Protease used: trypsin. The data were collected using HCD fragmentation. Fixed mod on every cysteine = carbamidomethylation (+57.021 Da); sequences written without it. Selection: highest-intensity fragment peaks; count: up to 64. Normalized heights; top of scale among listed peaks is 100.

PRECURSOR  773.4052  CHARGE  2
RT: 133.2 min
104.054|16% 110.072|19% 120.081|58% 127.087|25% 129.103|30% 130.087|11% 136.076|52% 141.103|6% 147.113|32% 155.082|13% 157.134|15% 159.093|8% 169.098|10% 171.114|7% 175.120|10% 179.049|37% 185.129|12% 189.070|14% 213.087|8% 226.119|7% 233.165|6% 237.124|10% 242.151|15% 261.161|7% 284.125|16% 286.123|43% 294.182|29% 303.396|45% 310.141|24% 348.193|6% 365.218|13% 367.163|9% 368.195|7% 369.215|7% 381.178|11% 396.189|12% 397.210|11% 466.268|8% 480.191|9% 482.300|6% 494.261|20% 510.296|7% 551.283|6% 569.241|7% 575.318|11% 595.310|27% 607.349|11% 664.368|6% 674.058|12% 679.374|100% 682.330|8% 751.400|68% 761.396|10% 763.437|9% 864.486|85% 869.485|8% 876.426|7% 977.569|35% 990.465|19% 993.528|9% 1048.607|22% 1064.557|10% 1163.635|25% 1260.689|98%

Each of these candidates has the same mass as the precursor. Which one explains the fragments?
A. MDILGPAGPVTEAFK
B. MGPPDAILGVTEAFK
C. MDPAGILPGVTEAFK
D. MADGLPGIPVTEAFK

B, which is MGPPDAILGVTEAFK.

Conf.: confident
Peak identities:
104.054 imm. M
120.081 imm. F
127.087 int(GP-CO)
129.103 y1-H2O
130.087 y1-NH3
147.113 y1
155.082 int(GP)
157.134 int(AI-CO)
171.114 int(LG)
185.129 int(AI)
189.070 b2
213.087 int(PD)
284.125 int(PDA)
286.123 b3
294.182 y2
310.141 int(PPD)
348.193 y3-NH3
365.218 y3
367.163 int(GPPD)
381.178 int(PPDA)
397.210 int(PDAI)
480.191 b5-H2O
494.261 y4
510.296 int(PDAIL)
569.241 b6
595.310 y5
607.349 int(PPDAIL)
679.374 y13++
682.330 b7
751.400 y7
864.486 y8
977.569 y9
1048.607 y10
1163.635 y11
1260.689 y12